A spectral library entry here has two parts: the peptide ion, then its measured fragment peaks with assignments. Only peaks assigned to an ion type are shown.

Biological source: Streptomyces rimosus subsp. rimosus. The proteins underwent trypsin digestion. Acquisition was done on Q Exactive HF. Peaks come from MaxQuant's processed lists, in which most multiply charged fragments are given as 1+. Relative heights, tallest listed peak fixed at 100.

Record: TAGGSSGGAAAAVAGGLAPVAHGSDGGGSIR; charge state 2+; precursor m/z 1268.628
175.119 | 13 y1
546.302 | 43 y6
628.270 | 9 b9-H2O
699.309 | 7 b10-H2O
717.322 | 7 b10
770.348 | 12 b11-H2O
788.358 | 13 b11
805.382 | 27 y9
859.392 | 8 b12
942.442 | 24 y10
958.462 | 9 b13
1013.483 | 29 y11
1182.597 | 6 y29++
1209.599 | 100 y13
1280.637 | 45 y14
1450.759 | 13 y16
1507.763 | 62 y17
1578.814 | 47 y18
1677.873 | 34 y19
1748.924 | 18 y20
1819.941 | 25 y21
1890.983 | 14 y22
1990.967 | 14 b25
2364.204 | 14 y29
How sure: 99%